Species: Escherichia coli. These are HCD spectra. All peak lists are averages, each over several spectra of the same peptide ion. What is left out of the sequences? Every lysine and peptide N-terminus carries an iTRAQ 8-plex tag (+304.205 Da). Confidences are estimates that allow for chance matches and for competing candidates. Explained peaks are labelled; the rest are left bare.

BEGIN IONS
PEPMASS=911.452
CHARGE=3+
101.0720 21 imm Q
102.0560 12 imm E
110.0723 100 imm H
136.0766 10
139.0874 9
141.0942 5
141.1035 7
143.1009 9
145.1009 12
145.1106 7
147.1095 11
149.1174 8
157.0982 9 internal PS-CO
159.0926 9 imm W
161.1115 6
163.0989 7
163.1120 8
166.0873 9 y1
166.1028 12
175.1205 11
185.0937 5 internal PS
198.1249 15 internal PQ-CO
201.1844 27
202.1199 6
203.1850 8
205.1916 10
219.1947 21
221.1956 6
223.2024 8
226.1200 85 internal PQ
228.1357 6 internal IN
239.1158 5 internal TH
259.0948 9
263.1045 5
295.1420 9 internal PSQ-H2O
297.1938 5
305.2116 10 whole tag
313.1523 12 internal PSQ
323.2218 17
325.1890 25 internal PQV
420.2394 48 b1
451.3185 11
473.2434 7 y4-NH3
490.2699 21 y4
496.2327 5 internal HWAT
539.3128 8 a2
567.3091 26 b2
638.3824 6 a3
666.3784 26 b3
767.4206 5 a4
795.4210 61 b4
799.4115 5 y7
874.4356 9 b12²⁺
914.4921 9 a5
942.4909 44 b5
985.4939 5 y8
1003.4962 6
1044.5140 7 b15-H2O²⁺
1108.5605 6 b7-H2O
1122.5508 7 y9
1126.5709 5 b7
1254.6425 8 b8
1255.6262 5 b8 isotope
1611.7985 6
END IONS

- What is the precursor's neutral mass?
  The m/z less the proton mass (1.00728), all multiplied by 3, is 2731.334 Da.

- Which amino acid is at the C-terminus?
  Phenylalanine (F)

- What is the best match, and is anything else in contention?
  #1 DFVEFPSQINEHWATHPQVF [confident, 99%]

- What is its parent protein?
  Dipeptidyl carboxypeptidase (dcp, P24171), residues 496 to 515.

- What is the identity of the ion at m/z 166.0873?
  Peak at m/z 166.0873, assigned y1: the last residue (F), charge 1+.